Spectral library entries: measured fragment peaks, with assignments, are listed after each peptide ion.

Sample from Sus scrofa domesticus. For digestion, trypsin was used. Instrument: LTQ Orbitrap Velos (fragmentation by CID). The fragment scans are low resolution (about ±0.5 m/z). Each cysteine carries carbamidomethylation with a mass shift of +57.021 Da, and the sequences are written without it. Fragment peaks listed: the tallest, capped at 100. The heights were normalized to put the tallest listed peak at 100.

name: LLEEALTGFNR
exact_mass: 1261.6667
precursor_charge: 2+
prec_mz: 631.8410
masses: [185.11,196.23,199.09,210.07,227.27,231.13,234.99,243.25,253.10,271.29,275.25,284.22,312.17,326.56,330.29,356.35,357.40,362.34,364.08,372.39,380.19,397.30,398.41,399.38,409.54,419.21,425.48,436.27,437.38,438.42,442.65,443.26,459.33,460.19,470.38,476.37,477.44,486.33,493.31,494.29,498.29,500.29,501.25,519.30,526.31,528.40,538.21,542.37,545.52,554.02,556.30,558.65,559.33,565.42,572.07,577.47,583.26,584.24,586.21,588.31,593.15,594.41,595.24,598.14,600.76,603.26,641.23,669.12,689.45,707.50,712.11,713.41,739.04,740.05,742.59,752.48,770.51,771.43,774.36,778.68,805.55,813.58,815.58,827.40,833.46,841.90,843.39,866.87,872.53,889.94,891.55,907.66,947.62,950.46,959.62,1018.70,1036.52,1037.36,1100.49,1150.06]
heights: [5.0,11.1,8.6,6.8,12.2,6.4,5.6,5.4,5.5,4.9,5.8,5.8,4.1,8.1,16.9,10.0,6.0,6.6,5.5,4.8,6.7,9.5,10.6,6.3,15.3,11.3,5.8,13.5,7.1,10.1,10.6,4.1,4.6,6.0,7.6,7.4,4.9,5.7,84.8,8.3,5.6,8.4,5.7,14.3,11.0,15.3,4.7,4.0,7.0,3.9,26.4,18.5,9.9,8.2,15.4,4.2,5.7,5.2,7.0,8.4,4.2,100.0,30.9,5.9,5.1,6.7,6.4,9.2,5.3,34.8,8.5,15.2,9.5,7.9,6.4,9.5,21.5,14.2,4.7,20.2,10.3,5.0,7.6,4.4,9.5,17.3,6.2,15.1,8.3,10.1,5.0,36.5,13.9,7.7,16.7,5.3,45.2,10.1,11.3,10.6]
annotation: [null,null,null,null,"b2",null,null,null,null,"y2-H2O",null,null,null,null,null,"b3",null,null,null,null,null,null,null,null,null,null,null,"y3",null,null,null,null,null,null,null,"y4-NH3",null,null,"y4","y4 iso1",null,null,null,null,null,"a5",null,null,null,null,"b5",null,null,null,null,null,null,null,null,null,null,"y5","y5 iso1",null,null,null,null,null,"y6-H2O","y6",null,null,null,null,null,"b7-H2O","b7",null,null,null,null,null,null,null,null,null,null,null,null,null,null,"y8",null,null,null,null,"y9","y9 iso1",null,null]
Confidence: 99%

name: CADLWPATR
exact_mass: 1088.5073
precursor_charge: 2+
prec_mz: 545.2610
masses: [163.63,183.16,186.27,188.35,199.21,202.25,204.13,232.13,235.26,240.25,243.29,263.15,268.23,272.14,273.20,275.19,290.47,292.09,298.32,299.17,309.38,317.31,325.23,328.31,329.24,331.10,332.15,334.20,335.27,347.34,348.40,355.78,359.48,369.87,381.31,385.50,387.03,393.18,400.27,407.38,415.11,428.02,431.19,432.41,435.28,441.57,444.30,445.22,447.05,454.10,460.21,472.61,483.26,489.20,489.82,493.22,498.31,500.33,503.28,505.10,509.35,510.27,512.75,517.06,554.17,561.42,584.21,598.39,618.25,622.59,623.47,628.96,630.39,631.49,633.16,646.42,649.41,660.98,701.06,710.48,721.52,732.79,743.55,744.63,745.56,750.67,773.69,780.56,786.45,796.43,842.71,858.54,859.44,863.59,872.61,876.28,880.56,925.77,961.98,965.57]
heights: [4.2,4.2,4.9,12.5,4.2,3.2,5.6,10.6,2.5,5.0,2.9,5.6,7.3,4.7,5.1,4.2,3.4,3.5,5.3,3.4,8.6,7.5,4.2,3.8,16.0,7.4,4.0,2.7,4.3,34.6,13.7,15.4,3.9,4.0,5.3,4.3,4.8,6.1,2.5,11.7,22.9,25.3,11.9,14.1,7.3,17.6,100.0,9.1,14.5,5.0,17.9,11.0,10.6,28.4,9.4,10.2,10.9,18.6,3.6,5.9,5.1,28.2,16.0,2.6,3.2,2.9,6.7,4.3,13.9,14.9,15.0,8.0,41.5,28.2,3.2,20.3,8.4,5.1,15.8,11.3,3.2,2.9,12.9,16.7,5.6,7.2,6.8,4.1,8.6,3.8,16.2,13.4,5.4,2.6,5.5,9.9,10.6,7.8,3.6,14.5]
annotation: [null,null,null,null,null,null,"a2","b2",null,null,null,null,null,null,null,null,null,null,null,null,null,null,null,null,"b3-H2O or y3-H2O",null,null,null,null,"y3",null,null,null,null,null,null,null,null,null,null,null,null,null,null,null,null,"y4","y4 iso1",null,null,"b4",null,null,null,null,null,null,null,null,null,null,null,null,null,null,null,null,null,null,null,null,null,"y5",null,null,"b5",null,null,null,null,null,null,"y6 or b6",null,null,null,null,null,null,"b7-H2O",null,"y7","y7 iso1",null,null,null,null,null,null,null]
Confidence: 95%

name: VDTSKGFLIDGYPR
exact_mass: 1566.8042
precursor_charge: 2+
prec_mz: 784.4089
masses: [237.09,242.17,272.31,278.21,286.20,295.99,300.41,317.19,352.27,356.18,367.37,379.23,384.34,426.55,435.36,457.28,471.60,476.86,492.29,493.30,503.19,518.36,535.28,538.29,539.04,542.01,550.88,583.41,588.37,591.16,605.36,607.37,608.38,612.92,618.04,626.61,635.53,645.63,646.50,647.58,651.54,654.61,674.50,677.46,678.14,680.60,719.78,720.49,721.61,725.90,728.24,731.91,732.67,734.48,735.37,736.51,740.64,741.41,743.08,744.62,756.59,787.87,803.52,815.96,827.52,830.63,831.61,833.71,834.62,866.55,869.73,917.00,929.16,939.09,947.02,947.80,948.98,955.45,961.54,980.54,981.68,1003.79,1020.54,1032.18,1037.56,1038.61,1048.28,1074.57,1076.66,1077.67,1105.04,1165.60,1195.45,1212.62,1227.86,1238.55,1253.85,1296.76,1337.73,1353.95]
heights: [4.1,3.7,7.3,5.0,3.7,8.0,4.0,5.0,4.7,4.3,5.9,9.3,3.7,5.2,5.2,4.6,4.9,4.8,100.0,20.7,3.8,4.4,4.8,8.3,9.7,6.5,8.9,9.5,3.6,6.3,4.1,21.3,12.3,7.1,8.3,7.5,3.5,7.9,4.4,3.7,21.4,6.6,4.9,18.8,15.9,8.1,6.5,14.1,12.7,4.0,7.7,37.0,3.8,4.3,5.2,7.8,4.1,3.8,7.5,7.5,5.0,5.9,3.9,6.1,4.0,4.7,9.1,19.9,11.0,7.2,5.3,5.8,3.5,7.4,10.4,7.8,6.1,4.2,14.5,22.4,10.7,4.2,5.7,4.5,79.3,76.9,6.9,6.4,30.3,11.5,3.5,7.9,4.4,4.8,4.6,4.6,8.4,3.5,3.5,4.6]
annotation: [null,null,"y2",null,null,null,null,null,null,null,null,null,null,null,"y3",null,null,null,"y4","y4 iso1",null,null,null,null,"b10++",null,null,"y10++","b6",null,null,"y5",null,null,"y11-H2O++",null,null,null,null,null,null,null,null,"y12++",null,null,null,"y6",null,null,null,null,null,null,"b7",null,null,null,null,null,null,null,null,null,null,null,null,null,null,null,null,null,null,null,null,null,null,null,"b9","y8","y8 iso1",null,"y9-NH3",null,"y9",null,null,null,"b10","b10 iso1",null,"y10",null,null,null,null,null,"b12",null,null]
Confidence: 99%

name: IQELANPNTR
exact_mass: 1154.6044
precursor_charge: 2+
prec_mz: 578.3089
masses: [175.35,216.26,225.11,242.17,243.20,257.63,258.35,268.11,313.59,354.02,358.92,371.25,372.36,409.46,425.36,427.02,428.36,442.34,449.30,451.44,456.25,457.53,466.30,467.32,469.31,474.92,477.59,478.31,479.39,484.32,485.41,487.27,488.26,489.40,505.91,511.41,512.55,513.33,516.37,519.55,520.40,521.64,522.36,524.32,527.37,529.40,530.41,532.82,537.40,538.55,539.37,540.36,543.70,546.00,547.67,548.48,550.57,551.66,552.90,584.45,600.16,601.32,602.36,625.74,631.34,634.65,646.25,652.42,653.53,668.39,669.53,670.62,672.42,673.47,696.70,699.18,700.10,704.40,708.12,708.85,721.58,728.77,740.53,742.47,744.82,745.56,750.36,756.90,757.81,760.48,761.40,785.50,786.51,793.52,798.58,898.93,914.54,915.52,916.62,1042.69]
heights: [3.3,4.0,8.9,39.7,6.9,3.5,5.2,3.3,3.3,4.5,3.7,41.4,7.2,4.7,10.2,9.0,5.3,11.4,4.5,5.1,4.5,3.2,7.5,12.9,4.9,4.3,6.1,4.0,3.8,18.6,6.5,76.3,18.1,4.5,7.0,4.9,14.2,8.8,3.9,3.5,5.0,5.0,5.2,3.5,5.5,3.9,4.8,7.7,10.0,6.2,6.8,4.3,4.3,5.9,5.5,14.0,7.4,4.1,14.6,3.8,6.2,80.1,16.7,3.5,4.6,4.8,4.1,10.8,10.1,7.3,19.4,4.6,47.7,21.8,5.4,6.7,5.9,4.7,12.2,8.6,6.6,3.6,3.5,4.2,3.8,3.9,5.6,3.4,7.5,6.7,6.6,41.1,9.9,3.3,4.7,5.1,100.0,42.1,5.0,3.7]
annotation: [null,null,"b2-NH3","b2",null,null,null,null,null,null,null,"b3","b3 iso1",null,null,null,null,null,null,null,null,null,"b4-H2O","b4-NH3","y4-H2O",null,null,null,null,"b4","b4 iso1","y4","y4 iso1",null,null,null,null,null,null,null,null,null,null,null,null,null,null,null,"b5-H2O",null,null,null,null,null,null,null,null,null,null,null,null,"y5","y5 iso1",null,null,null,null,"b6-NH3",null,null,"b6","b6 iso1","y6","y6 iso1",null,null,null,null,null,null,null,null,null,null,null,null,null,null,null,null,null,"y7","y7 iso1",null,null,null,"y8","y8 iso1",null,null]
Confidence: 99%

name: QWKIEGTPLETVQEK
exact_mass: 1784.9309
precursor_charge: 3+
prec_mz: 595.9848
masses: [211.01,243.03,252.12,258.25,270.20,298.27,311.83,334.26,340.30,377.64,381.33,386.28,387.32,399.67,404.53,405.21,413.33,415.25,422.34,424.52,432.30,439.46,449.35,452.66,453.49,455.10,462.10,463.24,466.81,470.42,471.28,472.34,475.16,483.71,495.37,495.97,501.45,503.29,508.12,509.36,511.38,512.54,513.64,519.05,522.84,529.33,532.24,538.79,551.22,558.38,559.95,562.89,564.78,565.38,568.65,604.29,605.45,616.35,642.26,655.80,667.57,672.91,689.79,691.90,693.47,697.83,700.56,702.42,707.36,708.95,715.54,718.20,723.22,724.56,733.47,743.94,749.63,772.49,793.85,803.37,807.40,808.52,809.56,818.61,819.57,825.47,826.54,827.69,828.54,843.40,846.70,847.59,923.64,943.56,972.44,976.48,977.41,1017.45,1042.42,1266.55]
heights: [4.3,4.4,8.3,5.1,4.0,5.1,4.4,6.3,7.1,4.1,4.1,5.5,4.5,9.2,24.3,4.2,6.0,5.0,4.4,4.0,4.5,18.6,3.7,6.3,15.8,5.6,6.6,21.7,5.5,6.3,8.5,100.0,5.1,7.1,6.3,4.9,3.7,11.5,7.4,12.1,7.7,4.6,6.5,7.0,5.2,5.7,3.7,8.0,5.2,4.0,12.1,7.3,4.7,3.6,4.1,36.6,4.7,5.7,5.3,5.0,4.3,5.2,6.8,4.1,4.9,3.8,10.2,7.3,4.1,4.9,7.6,3.9,7.8,6.6,69.5,4.9,3.8,3.6,7.1,7.6,4.1,5.5,4.9,4.0,4.1,27.2,6.5,6.9,4.9,13.7,17.6,4.4,7.7,20.0,6.6,4.4,5.4,4.1,3.7,5.5]
annotation: [null,null,"y4++",null,null,null,null,null,null,null,null,null,null,null,"y3",null,null,null,null,null,null,null,null,null,null,null,null,"y8-H2O++",null,null,null,"y8++",null,null,null,null,null,"y4",null,null,null,null,null,null,null,null,null,null,null,null,null,null,null,null,null,"y5","y5 iso1",null,null,null,null,null,null,null,null,null,null,null,null,null,null,null,null,null,"y6",null,null,null,null,null,null,null,null,null,null,"b7-H2O","b7-H2O iso1",null,null,"b7","y7","y7 iso1",null,"y8",null,null,null,null,null,null]
Confidence: 99%